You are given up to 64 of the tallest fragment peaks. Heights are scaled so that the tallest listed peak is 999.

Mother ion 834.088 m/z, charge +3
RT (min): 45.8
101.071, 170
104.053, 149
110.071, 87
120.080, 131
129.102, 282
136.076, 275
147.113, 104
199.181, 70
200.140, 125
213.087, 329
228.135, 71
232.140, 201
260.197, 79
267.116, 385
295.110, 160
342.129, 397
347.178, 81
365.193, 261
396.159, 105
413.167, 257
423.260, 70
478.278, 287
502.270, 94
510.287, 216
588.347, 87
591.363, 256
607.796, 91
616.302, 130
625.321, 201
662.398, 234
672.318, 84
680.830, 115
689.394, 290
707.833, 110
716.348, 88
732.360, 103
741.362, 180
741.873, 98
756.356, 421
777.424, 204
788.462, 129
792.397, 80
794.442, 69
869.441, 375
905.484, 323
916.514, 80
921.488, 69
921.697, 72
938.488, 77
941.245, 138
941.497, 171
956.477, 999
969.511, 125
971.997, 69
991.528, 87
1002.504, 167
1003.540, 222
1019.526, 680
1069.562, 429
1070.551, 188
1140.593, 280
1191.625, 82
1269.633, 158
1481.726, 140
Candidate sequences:
#1 NIHILADQNPDEALSIMDSYLK - confident
Modifications: none
Chemical formula: C109H174N28O37S
Theoretical neutral mass: 2499.2315 Da
Bonds covered: 19 of 21
Order not fixed by the main ion series: N1-I2, P10-D11
Peak labels:
* 147.113 = y1
* 260.197 = y2
* 423.260 = y3
* 510.287 = y4
* 625.321 = y5
* 756.356 = y6
* 869.441 = y7
* 956.477 = y8
* 1069.562 = y9
* 1140.593 = y10
* 1269.633 = y11
* 1481.726 = y13
* 741.362 = y13(2+)
* 228.135 = b2
* 365.193 = b3
* 478.278 = b4
* 591.363 = b5
* 662.398 = b6
* 777.424 = b7
* 905.484 = b8
* 1019.526 = b9
* 616.302 = b11(2+)
* 680.830 = b12(2+)
* 716.348 = b13(2+)
* 129.102 = y1-H2O
* 732.360 = y13-H2O(2+)
* 347.178 = b3-H2O
* 1002.504 = b9-NH3
* 607.796 = b11-NH3(2+)
* 672.318 = b12-NH3(2+)
* 707.833 = b13-NH3(2+)
* 200.140 = a2
* 991.528 = a9
* 213.087 = int. PD
* 342.129 = int. PDE
* 413.167 = int. PDEA
* 101.071 = immonium Q
* 104.053 = immonium M
* 110.071 = immonium H
* 136.076 = immonium Y

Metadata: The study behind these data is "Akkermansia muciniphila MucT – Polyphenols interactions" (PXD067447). Sample: Akkermansia muciniphila ATCC BAA-835. The sample: strain: MucT (ATCC BAA-835); material: cells; medium: basal medium; treatment: vehicle control; time: 12 h. Peptides were generated by digestion with trypsin. Instrument: Orbitrap Exploris 480, HCD.